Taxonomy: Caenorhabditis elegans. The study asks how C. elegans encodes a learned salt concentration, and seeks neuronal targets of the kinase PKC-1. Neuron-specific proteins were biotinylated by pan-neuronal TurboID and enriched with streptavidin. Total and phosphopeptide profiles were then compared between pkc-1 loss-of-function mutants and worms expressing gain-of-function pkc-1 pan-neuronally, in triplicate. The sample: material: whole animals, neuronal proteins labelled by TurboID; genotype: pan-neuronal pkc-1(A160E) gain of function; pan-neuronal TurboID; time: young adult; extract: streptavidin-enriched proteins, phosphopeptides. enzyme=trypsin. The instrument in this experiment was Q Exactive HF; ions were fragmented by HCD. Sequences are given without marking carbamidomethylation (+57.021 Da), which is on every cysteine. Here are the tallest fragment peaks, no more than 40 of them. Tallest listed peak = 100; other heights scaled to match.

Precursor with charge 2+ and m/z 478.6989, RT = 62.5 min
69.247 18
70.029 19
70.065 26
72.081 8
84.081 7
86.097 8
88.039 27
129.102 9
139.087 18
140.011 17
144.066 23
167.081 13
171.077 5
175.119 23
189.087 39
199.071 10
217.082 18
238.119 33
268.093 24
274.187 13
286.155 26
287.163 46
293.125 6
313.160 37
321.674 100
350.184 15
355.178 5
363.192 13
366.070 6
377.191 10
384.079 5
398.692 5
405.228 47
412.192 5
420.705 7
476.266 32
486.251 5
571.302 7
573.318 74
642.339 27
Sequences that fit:
1. DTS[Phospho]PAMVR	99%
Mods: phosphorylation on S3
Molecular formula: C35H62N11O16PS
Cleavages seen: 6 of 7
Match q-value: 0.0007
Protein's organism: Caenorhabditis elegans
Neutral mass: 955.383 Da
Residues whose order the peaks leave open: D1-T2
What each peak is: 175.119 y1; 274.187 y2; 405.228 y3; 476.266 y4; 573.318 y5; 287.163 y5(2+); 217.082 b2; 384.079 b3; 642.339 y6-H3PO4; 321.674 y6-H3PO4(2+); 199.071 b2-H2O; 366.070 b3-H2O; 88.039 a1; 189.087 a2; 70.065 P immonium; 72.081 V immonium